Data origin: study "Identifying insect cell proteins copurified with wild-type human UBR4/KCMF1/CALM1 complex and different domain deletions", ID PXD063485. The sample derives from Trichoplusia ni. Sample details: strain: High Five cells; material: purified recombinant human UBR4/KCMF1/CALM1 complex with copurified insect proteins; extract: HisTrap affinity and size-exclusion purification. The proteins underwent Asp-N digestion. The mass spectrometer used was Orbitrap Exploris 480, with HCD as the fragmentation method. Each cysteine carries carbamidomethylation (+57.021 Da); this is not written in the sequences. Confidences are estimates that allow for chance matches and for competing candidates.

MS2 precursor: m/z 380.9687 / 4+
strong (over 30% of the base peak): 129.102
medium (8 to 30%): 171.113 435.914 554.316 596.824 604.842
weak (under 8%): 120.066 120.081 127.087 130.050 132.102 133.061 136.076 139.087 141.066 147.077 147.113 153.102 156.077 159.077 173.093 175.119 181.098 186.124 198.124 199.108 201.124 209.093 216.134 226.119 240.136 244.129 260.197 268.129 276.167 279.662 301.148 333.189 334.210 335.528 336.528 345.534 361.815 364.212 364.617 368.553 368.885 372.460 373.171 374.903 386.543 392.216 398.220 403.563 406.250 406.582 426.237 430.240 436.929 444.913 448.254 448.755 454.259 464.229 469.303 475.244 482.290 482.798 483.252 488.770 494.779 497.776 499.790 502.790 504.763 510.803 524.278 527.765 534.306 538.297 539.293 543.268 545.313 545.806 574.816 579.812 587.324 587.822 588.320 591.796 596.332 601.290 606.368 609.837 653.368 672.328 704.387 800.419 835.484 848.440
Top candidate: SKPTSGKQRYQKL
Match probability: 99%
Next best: none close
PTMs: none
Chemical formula: C66H113N21O20
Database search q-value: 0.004
Taxon: Trichoplusia ni
Measured neutral mass: 1519.846 Da
Fragment ions: 132.10 -> y1; 136.08 -> Y immonium; 198.12 -> b2-18; 199.11 -> b2-17; 216.13 -> b2; 260.20 -> y2; 276.17 -> y4^2; 403.56 -> y10^3; 435.91 -> y11^3; 482.29 -> y7^2; 483.25 -> b5-18; 510.80 -> y8^2; 545.31 -> y9-18^2; 545.81 -> y9-17^2; 554.32 -> y9^2; 596.33 -> y10-17^2; 604.84 -> y10^2; 653.37 -> y11^2; 835.48 -> y6